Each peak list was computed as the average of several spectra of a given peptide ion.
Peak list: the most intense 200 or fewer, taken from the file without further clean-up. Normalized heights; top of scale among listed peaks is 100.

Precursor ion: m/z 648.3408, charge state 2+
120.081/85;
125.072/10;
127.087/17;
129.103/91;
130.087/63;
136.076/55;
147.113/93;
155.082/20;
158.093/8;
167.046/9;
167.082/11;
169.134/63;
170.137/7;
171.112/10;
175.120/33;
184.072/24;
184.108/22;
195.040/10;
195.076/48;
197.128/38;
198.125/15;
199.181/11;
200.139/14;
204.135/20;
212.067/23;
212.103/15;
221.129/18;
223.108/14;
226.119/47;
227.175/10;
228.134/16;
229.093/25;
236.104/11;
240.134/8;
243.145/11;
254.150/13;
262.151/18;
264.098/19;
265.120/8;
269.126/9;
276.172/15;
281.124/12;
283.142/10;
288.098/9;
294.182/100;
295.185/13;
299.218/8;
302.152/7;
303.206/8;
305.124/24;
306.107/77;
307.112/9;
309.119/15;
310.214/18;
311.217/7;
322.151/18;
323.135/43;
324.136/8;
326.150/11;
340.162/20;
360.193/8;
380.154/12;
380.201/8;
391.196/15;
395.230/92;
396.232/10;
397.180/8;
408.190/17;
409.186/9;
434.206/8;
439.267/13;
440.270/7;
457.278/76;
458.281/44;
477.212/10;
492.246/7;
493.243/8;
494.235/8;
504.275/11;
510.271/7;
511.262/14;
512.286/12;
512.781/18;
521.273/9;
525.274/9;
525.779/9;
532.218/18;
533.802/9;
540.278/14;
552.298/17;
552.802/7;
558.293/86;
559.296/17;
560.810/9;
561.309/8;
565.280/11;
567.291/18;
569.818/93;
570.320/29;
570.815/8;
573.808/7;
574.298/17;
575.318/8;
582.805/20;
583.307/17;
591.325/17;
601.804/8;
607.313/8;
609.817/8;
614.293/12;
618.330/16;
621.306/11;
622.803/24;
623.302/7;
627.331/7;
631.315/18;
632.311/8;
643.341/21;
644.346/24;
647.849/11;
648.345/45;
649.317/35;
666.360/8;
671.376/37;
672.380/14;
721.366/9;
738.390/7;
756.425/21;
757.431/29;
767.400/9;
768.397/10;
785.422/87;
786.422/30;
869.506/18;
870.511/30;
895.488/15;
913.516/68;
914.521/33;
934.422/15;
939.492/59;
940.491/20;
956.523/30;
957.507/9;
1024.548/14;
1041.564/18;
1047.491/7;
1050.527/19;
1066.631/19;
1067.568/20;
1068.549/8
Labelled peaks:
ion	m/z
imm(F)	120.081
y1-H2O	129.103
y1-NH3	130.087
imm(Y)	136.076
y1	147.113
a2	184.108
b2-NH3	195.076
b2	212.103
y2-H2O	276.172
y2	294.182
y2 isotope	295.185
b3-H2O	322.151
b3-NH3	323.135
b3-NH3 isotope	324.136
b3	340.162
internal NLY	391.196
y3	395.230
y3 isotope	396.232
internal NLYT	492.246
b4-NH3	494.235
b4	511.262
internal LYTF	525.274
y4-H2O	540.278
y4	558.293
y4 isotope	559.296
y9-NH3^2+	582.805
y9-NH3^2+ isotope	583.307
y9^2+	591.325
prec^2+	648.345
y5	671.376
y5 isotope	672.380
b6-NH3	721.366
b6	738.390
y6-NH3	768.397
y6	785.422
y6 isotope	786.422
y7-NH3	939.492
y7-NH3 isotope	940.491
y7	956.523
Likeliest peptide: NPQK[+43.0058]NLYTFK (prob. 0.95)
Formula: C59H90N16O17 | Calculated monoisotopic mass: 1294.6670 Da | Share of listed intensity explained: 42% | From protein: Acid stress chaperone HdeB (hdeB, P0AET2) | Protein positions: 90-99 | Organism: Escherichia coli

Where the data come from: Taxonomy: Escherichia coli. These are HCD spectra.